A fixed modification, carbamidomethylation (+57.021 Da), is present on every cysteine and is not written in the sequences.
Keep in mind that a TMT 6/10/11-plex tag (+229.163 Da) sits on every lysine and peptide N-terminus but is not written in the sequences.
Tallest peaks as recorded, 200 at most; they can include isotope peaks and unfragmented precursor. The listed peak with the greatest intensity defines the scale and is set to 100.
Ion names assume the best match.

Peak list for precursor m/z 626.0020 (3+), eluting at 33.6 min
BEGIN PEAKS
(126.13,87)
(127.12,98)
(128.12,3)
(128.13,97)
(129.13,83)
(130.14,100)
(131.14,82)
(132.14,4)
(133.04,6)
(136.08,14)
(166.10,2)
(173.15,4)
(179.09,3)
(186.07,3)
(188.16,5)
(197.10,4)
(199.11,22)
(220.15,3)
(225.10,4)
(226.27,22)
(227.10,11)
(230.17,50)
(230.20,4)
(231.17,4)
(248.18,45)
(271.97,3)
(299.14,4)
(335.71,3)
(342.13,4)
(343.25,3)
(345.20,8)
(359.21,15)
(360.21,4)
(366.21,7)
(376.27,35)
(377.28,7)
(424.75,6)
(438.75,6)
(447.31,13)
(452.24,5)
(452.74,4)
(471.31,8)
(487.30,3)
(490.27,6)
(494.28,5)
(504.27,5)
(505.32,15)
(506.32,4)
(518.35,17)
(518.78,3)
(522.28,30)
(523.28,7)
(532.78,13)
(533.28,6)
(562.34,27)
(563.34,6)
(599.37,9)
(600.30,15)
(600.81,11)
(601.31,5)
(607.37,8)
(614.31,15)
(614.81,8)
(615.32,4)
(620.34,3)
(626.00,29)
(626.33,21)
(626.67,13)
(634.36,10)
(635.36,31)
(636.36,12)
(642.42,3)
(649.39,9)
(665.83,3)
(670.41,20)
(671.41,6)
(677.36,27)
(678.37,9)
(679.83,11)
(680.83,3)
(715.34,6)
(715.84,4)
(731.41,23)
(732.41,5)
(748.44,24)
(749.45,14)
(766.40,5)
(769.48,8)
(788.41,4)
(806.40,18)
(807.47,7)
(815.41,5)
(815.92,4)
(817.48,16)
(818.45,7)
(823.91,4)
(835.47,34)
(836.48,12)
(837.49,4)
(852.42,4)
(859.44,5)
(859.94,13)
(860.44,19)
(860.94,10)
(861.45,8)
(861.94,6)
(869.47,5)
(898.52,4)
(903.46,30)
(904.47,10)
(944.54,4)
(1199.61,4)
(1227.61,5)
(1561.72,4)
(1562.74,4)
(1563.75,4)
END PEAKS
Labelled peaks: y1 +K (376.27) | y2 +E (505.32) | y3 +E (634.36) | y4 +P (731.41) | y4^2 (366.21) | b1 +I (343.25) | b2 +Q (471.31) | b3 +Q (599.37) | b4 +A (670.41) | b5 +V (769.48) | b6 +E (898.52) | precursor^3 (626.00) | immonium C(cam) (133.04) | cleaved tag (230.17) | reporter (126.13) | reporter (127.12) | reporter (128.13) | reporter (129.13) | reporter (130.14) | reporter (131.14) | reporter+i (132.14) | cleaved tag+i (231.17) | y1+i (377.28) | y2+i (506.32) | precursor^3+i (626.33) | precursor^3+2i (626.67) | y4+i (732.41)
Sequence: IQQAVESCPEEK, 99%
Modified residues: only the fixed ones
Calculated monoisotopic mass: 1874.9814 Da
Error: +1.5 ppm
Intensity explained: 50%
Protein's organism: Homo sapiens
Probable second peptide in the scan: EYILSHPEDGEK, 3+, precursor 625.67. Ions: b2 (522.28) | y3 (562.34) | b3 (635.36) | y4 (677.36) | b4 (748.44) | y5 (806.40) | b5 (835.47) | y6 (903.46)

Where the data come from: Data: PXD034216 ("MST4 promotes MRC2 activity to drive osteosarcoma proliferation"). Material from Homo sapiens was analysed. Experimental condition: strain: SaOS-2; material: osteosarcoma cells; tmt mix: MST4 overexpression and empty vector control, three replicates each. Digestion was done with trypsin. Fragment spectra were generated by HCD and measured on Orbitrap Fusion.